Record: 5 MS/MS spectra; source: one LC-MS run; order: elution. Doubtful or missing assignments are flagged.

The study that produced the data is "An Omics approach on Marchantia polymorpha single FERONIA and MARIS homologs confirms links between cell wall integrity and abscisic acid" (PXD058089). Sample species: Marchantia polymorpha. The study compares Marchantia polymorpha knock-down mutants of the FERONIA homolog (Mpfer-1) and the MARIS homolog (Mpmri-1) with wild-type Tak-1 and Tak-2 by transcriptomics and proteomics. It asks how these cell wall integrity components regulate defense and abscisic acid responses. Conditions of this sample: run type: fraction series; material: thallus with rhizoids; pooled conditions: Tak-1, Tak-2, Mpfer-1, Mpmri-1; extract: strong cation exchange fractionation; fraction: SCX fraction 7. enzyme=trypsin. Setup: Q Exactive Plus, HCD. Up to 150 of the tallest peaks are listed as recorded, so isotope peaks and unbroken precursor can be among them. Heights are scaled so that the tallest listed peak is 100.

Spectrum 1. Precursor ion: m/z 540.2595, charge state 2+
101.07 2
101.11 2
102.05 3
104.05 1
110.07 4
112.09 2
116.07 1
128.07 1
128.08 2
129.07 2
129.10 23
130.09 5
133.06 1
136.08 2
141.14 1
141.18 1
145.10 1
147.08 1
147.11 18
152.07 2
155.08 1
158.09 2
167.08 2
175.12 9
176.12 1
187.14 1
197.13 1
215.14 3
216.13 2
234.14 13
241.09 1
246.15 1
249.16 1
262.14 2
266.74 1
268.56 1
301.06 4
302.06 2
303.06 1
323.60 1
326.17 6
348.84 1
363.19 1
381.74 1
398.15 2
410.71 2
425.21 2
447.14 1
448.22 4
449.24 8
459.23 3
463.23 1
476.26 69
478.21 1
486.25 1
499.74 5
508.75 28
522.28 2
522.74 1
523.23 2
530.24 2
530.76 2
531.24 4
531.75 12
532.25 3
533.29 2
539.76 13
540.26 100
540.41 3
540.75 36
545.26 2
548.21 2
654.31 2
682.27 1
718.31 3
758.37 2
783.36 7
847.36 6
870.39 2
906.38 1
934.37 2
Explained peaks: none made
Possible identities: no peptide assigned

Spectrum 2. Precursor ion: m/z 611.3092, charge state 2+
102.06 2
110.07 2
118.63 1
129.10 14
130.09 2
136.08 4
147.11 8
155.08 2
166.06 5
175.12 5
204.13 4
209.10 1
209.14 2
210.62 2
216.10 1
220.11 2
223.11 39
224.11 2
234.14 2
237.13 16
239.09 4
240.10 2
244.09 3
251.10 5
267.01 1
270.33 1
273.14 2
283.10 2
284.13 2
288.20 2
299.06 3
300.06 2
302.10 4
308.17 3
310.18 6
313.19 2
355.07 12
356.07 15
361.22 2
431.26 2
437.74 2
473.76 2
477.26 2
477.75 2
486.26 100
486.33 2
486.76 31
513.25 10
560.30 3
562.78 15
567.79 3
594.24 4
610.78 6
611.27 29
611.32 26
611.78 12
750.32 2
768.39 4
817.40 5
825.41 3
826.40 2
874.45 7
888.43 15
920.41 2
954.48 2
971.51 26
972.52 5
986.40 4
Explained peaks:
ion	m/z
y1	147.11
y2	204.13
y4	431.26
y5	560.30
y8	874.45
y8^2	437.74
y9	971.51
y9^2	486.26
y10^2	567.79
b2	251.10
y1-18	129.10
y1-17	130.09
y9-17	954.48
y9-18^2	477.26
a2	223.11
int(PG)	155.08
int(EN-28)	216.10
int(EN)	244.09
int(PGE)	284.13
imm(E)	102.06
imm(Y)	136.08
a2 iso1	224.11
y9^2 iso1	486.76
y9 iso1	972.52
Possible identities:
  SYPGEKENLGK | very likely

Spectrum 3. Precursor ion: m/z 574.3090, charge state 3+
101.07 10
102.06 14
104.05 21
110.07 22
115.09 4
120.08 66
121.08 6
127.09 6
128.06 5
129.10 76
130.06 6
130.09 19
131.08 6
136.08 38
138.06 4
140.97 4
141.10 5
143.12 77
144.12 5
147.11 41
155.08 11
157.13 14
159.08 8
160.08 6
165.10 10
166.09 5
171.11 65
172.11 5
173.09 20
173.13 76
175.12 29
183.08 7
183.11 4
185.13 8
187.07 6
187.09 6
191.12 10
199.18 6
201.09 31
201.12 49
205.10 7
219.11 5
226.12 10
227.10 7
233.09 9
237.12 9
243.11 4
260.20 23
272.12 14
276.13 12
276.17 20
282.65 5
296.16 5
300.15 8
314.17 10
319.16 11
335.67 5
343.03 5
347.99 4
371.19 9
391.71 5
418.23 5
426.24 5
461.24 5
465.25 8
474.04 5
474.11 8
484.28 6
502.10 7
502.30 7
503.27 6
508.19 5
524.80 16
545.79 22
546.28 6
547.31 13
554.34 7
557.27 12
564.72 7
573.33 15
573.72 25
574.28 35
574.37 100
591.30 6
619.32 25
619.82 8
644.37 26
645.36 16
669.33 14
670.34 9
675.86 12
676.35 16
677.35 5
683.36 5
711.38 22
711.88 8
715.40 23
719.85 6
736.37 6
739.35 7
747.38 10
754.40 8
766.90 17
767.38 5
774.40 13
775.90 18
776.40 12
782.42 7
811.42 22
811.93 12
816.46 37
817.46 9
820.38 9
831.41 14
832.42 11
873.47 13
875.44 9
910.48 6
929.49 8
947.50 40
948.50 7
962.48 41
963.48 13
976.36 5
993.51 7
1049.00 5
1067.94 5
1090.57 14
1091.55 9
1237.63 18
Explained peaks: none made
Possible identities: unassigned

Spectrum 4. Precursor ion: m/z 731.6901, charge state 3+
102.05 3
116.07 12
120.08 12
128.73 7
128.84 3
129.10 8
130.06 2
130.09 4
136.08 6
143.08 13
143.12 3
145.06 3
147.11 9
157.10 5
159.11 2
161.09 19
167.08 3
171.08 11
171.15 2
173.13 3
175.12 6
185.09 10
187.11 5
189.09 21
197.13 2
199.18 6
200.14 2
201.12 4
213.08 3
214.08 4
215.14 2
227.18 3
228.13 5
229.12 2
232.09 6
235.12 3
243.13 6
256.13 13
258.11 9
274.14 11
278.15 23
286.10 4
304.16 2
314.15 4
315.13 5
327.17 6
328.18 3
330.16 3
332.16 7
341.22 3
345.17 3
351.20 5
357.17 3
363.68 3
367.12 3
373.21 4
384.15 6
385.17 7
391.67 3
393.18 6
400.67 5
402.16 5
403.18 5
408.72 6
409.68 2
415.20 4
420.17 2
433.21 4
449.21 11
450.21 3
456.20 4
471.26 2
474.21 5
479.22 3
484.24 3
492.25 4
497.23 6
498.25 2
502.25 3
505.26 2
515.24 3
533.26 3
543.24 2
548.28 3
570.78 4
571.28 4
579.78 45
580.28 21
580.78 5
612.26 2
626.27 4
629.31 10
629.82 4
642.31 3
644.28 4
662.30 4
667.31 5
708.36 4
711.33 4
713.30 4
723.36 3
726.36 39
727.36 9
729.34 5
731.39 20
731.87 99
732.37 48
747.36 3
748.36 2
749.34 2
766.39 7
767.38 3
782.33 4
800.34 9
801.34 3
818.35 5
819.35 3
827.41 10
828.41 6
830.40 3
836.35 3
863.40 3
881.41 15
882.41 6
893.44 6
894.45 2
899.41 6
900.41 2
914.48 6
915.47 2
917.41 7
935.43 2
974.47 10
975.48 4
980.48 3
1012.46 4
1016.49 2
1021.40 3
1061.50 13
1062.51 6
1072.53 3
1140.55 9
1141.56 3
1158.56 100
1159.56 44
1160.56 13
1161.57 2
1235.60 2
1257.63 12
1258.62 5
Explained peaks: none made
Possible identities: none found

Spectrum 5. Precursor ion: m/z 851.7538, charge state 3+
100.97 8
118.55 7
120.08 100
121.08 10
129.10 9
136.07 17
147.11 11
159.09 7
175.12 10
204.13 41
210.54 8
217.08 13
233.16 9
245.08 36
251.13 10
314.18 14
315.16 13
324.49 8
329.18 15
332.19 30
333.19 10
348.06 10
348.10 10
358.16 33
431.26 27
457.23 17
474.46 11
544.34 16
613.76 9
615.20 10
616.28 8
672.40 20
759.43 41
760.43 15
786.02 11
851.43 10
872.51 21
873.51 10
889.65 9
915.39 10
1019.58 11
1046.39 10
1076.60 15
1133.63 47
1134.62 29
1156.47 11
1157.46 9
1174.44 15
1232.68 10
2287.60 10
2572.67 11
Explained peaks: none made
Possible identities: no peptide assigned